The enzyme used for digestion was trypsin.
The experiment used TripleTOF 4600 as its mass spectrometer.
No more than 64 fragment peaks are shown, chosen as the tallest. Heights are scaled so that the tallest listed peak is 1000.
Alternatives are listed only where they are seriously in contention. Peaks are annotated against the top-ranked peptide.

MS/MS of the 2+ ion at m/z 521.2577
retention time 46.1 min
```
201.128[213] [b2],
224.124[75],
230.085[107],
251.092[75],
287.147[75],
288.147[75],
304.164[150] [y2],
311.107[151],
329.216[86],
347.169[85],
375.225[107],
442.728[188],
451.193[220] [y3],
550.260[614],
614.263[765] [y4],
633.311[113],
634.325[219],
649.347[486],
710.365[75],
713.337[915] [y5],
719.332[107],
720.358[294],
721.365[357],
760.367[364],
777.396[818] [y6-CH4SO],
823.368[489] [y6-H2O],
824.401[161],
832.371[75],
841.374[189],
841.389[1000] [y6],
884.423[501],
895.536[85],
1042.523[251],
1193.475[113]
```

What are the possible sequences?
* SLQVYM(ox)ER [99%]

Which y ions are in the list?
y2, y3, y4, y5 and y6.

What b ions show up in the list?
b2.

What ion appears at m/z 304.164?
Ion: y2. m/z: 304.164. Corresponds to the last 2 residues (ER), charge 1+.

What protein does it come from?
Enoyl-CoA delta isomerase 1, mitochondrial (eci1.L, Q6IR83), residues 286 to 293; it is shared, with other genes numbering 2.